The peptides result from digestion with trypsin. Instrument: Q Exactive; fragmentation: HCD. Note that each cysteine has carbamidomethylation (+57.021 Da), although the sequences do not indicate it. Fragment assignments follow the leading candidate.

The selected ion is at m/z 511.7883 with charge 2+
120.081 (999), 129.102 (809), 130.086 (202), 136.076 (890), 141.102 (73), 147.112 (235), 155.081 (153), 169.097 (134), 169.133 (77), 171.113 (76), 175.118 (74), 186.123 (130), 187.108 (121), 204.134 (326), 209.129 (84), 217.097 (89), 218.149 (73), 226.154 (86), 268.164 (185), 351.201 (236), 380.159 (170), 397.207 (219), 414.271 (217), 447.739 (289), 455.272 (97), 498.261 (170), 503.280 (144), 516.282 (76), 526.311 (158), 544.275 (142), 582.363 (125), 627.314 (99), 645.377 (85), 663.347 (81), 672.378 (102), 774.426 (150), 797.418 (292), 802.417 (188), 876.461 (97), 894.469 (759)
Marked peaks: 147.11 = y(1), 204.13 = y(2), 351.20 = y(3), 627.31 = y(5), 797.42 = y(7), 894.47 = y(8), 447.74 = y(8)++, 226.15 = b(2), 672.38 = b(6), 876.46 = b(8), 129.10 = y(1)-H2O, 130.09 = y(1)-NH3, 186.12 = y(2)-H2O, 187.11 = y(2)-NH3, 209.13 = b(2)-NH3, 802.42 = b(7)-NH3, 503.28 = parent-NH3++, 155.08 = internal PG, 171.11 = internal GL, 268.16 = internal PGL, 397.21 = internal PGLE, 544.28 = internal PGLEF, 120.08 = immonium F
Peptide candidates: {"KPGLEFFGK": 0.99}
Modifications: none
Calculated monoisotopic mass: 1021.5597 Da
Precursor mass error: +2.3 ppm
Share of listed intensity explained: 69%
Bonds covered: 6 of 8